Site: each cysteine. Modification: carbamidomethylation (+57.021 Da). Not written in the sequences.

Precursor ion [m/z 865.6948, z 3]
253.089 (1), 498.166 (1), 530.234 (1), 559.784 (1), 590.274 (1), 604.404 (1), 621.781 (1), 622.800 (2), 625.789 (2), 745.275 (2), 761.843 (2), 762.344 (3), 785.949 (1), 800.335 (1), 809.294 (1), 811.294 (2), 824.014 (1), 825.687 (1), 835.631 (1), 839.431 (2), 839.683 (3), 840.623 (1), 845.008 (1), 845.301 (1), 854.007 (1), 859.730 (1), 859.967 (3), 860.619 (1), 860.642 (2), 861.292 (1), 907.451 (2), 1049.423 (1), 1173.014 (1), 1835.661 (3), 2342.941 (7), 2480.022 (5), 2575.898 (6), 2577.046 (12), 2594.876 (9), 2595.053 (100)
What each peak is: y5 = 590.274, y8 +FLG = 907.451, y11^2 +HEA = 622.800, y13^2 +YD = 761.843, y20 = 2342.941, y21 +H = 2480.022, b2 +DH = 253.089, b7 = 811.294, b13^2 = 809.294, b15 +AF = 1835.661, p = 2595.053
Peptide matches: {"DHEDAENFDYDHEAFLGQDEAK": 0.90}
Calculated monoisotopic mass: 2594.0470 Da
Error: +6.0 ppm
Bonds covered: 9 of 21
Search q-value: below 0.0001
Neutral mass: 2594.063 Da

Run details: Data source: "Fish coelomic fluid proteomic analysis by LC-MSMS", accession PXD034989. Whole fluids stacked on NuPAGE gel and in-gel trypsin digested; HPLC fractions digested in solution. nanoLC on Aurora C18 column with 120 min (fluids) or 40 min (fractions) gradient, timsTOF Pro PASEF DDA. Enzyme: trypsin. The mass spectrometer was timsTOF Pro.